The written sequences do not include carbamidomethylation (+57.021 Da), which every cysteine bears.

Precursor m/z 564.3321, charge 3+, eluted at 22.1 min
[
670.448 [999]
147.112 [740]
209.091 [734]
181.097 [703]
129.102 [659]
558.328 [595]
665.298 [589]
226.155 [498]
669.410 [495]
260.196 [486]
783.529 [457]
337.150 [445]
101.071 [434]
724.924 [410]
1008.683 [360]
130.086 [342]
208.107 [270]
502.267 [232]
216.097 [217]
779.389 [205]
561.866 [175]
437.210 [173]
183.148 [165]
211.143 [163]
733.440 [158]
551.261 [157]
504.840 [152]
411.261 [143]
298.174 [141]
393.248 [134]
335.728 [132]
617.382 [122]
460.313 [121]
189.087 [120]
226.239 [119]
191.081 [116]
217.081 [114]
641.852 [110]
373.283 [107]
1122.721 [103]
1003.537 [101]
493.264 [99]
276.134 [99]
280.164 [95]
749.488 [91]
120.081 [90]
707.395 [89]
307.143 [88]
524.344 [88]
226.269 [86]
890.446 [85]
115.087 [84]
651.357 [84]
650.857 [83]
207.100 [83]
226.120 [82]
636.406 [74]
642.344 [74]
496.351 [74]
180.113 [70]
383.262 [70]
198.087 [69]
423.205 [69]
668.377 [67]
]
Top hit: QPQSQNPKLPLSILK
Confidence: 0.99
Other candidates: none
Calculated monoisotopic mass: 1689.9778 Da
Error: -1.9 ppm
Cleavages seen: 10 of 14
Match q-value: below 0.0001
Observed mass: 1689.974 Da
Stretches of unproven order: Q1-P2, S4-Q5, P7-K8, P10-L11
What each peak is: 101.071 [a1], 129.102 [y1-H2O], 130.086 [y1-NH3], 147.112 [y1], 183.148 [int. LP-CO], 198.087 [int. QS-H2O], 208.107 [b2-H2O], 209.091 [b2-NH3], 211.143 [int. LP], 216.097 [int. QS], 226.120 [b2], 226.155 [int. PK], 260.196 [y2], 280.164 [int. PLS-H2O], 298.174 [int. PLS], 335.728 [y6^2+], 337.150 [b3-NH3], 373.283 [y3], 383.262 [y7-H2O^2+], 411.261 [int. LPLS], 460.313 [y4], 502.267 [b9-H2O^2+], 504.840 [y9^2+], 524.344 [int. PLSIL], 551.261 [b5-H2O], 558.328 [precursor-H2O^3+], 561.866 [y10^2+], 617.382 [y11-NH3^2+], 636.406 [int. PKLPLS], 650.857 [b12-H2O^2+], 651.357 [b12-H2O^2+ 13C], 665.298 [b6-H2O], 669.410 [y12^2+], 670.448 [y6], 707.395 [b13-H2O^2+], 724.924 [y13-NH3^2+], 733.440 [y13^2+], 783.529 [y7], 890.446 [b8-H2O], 1003.537 [b9-H2O], 1008.683 [y9], 1122.721 [y10]

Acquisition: The proteins underwent trypsin digestion. Note that the instrument was Orbitrap Exploris 480.